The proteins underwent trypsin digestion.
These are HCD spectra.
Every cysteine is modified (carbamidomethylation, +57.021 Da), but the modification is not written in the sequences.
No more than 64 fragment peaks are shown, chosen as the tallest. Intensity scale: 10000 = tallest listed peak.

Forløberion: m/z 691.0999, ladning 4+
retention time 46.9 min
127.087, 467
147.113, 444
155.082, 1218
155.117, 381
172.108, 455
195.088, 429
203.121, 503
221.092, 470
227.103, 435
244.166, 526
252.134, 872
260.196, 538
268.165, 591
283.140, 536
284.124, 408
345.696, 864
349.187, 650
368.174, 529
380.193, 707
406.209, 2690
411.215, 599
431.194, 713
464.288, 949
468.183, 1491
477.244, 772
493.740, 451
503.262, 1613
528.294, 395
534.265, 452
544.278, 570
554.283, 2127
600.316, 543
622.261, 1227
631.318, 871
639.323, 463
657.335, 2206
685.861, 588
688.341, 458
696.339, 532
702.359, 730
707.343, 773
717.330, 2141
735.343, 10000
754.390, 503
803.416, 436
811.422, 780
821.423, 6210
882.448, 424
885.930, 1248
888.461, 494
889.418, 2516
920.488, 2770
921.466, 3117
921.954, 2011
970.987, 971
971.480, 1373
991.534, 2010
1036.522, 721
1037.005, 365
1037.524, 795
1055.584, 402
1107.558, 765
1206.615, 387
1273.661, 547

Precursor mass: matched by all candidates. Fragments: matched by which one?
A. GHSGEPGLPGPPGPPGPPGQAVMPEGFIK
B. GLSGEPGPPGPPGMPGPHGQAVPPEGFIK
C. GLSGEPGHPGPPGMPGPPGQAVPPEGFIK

Answer: A (GHSGEPGLPGPPGPPGPPGQAVMPEGFIK). The b and y ions that match come to 22 for A, 6 for B and 11 for C.

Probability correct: 0.99
Identified fragments:
147.11	y1
260.20	y2
464.29	y4
345.70	y6++
821.42	y7
411.22	y7++
920.49	y8
991.53	y9
1273.66	y12
685.86	y13++
811.42	y16++
888.46	y18++
195.09	b2
468.18	b5
622.26	b7
735.34	b8
368.17	b8++
889.42	b10
493.74	b11++
696.34	b16++
885.93	b20++
970.99	b22++
803.42	y7-H2O
754.39	y15-NH3++
717.33	b8-H2O
707.34	a8
127.09	internal PG-CO
155.08	internal PG
227.10	internal EP
252.13	internal PGP
268.17	internal PGL
283.14	internal PGQ
284.12	internal GEP
349.19	internal PGPP
380.19	internal PPGQ
406.21	internal PGPPG
431.19	internal PEGF
503.26	internal PGPPGP
534.27	internal PGPPGQ
544.28	internal PEGFI
971.48	b22++ iso1